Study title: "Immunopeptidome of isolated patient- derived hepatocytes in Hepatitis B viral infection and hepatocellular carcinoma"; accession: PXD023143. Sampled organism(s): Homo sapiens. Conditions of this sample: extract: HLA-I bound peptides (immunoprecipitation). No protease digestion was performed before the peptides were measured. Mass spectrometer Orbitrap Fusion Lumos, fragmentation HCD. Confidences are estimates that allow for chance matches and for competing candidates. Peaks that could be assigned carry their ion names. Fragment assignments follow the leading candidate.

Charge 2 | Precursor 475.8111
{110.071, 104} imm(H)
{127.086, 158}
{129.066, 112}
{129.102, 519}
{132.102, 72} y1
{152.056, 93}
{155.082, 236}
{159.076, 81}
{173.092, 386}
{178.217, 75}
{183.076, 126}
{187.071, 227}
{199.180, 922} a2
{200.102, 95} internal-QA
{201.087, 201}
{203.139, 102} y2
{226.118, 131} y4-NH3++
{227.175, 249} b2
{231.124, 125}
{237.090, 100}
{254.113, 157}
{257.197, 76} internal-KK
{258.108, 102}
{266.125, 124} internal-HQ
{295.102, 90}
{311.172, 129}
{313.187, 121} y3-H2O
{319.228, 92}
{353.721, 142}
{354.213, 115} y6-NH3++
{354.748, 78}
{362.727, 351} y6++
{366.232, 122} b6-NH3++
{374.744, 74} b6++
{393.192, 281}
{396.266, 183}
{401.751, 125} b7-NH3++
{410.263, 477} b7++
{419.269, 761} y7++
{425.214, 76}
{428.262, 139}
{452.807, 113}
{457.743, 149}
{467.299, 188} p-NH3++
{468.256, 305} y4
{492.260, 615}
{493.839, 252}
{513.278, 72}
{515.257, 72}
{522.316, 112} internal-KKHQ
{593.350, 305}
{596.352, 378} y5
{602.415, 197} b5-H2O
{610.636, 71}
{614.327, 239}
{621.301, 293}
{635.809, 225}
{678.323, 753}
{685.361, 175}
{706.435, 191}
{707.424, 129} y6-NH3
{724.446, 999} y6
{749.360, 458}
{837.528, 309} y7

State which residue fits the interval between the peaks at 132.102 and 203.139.
gap=71.037; residue=alanine (A); residue mass=71.037

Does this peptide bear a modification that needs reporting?
The answer is no.

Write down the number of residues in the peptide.
8 residues long.

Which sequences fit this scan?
{"LLKKHQAL": "99%"}

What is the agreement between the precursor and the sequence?
Calculation gives m/z 475.8109, hence an error of +0.4 ppm.

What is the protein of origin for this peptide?
Spectrin alpha chain, non-erythrocytic 1 (SPTAN1, Q13813), residues 822 to 829.

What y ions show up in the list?
y1, y2, y4, y5, y6 and y7.

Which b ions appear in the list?
b2, b6 and b7.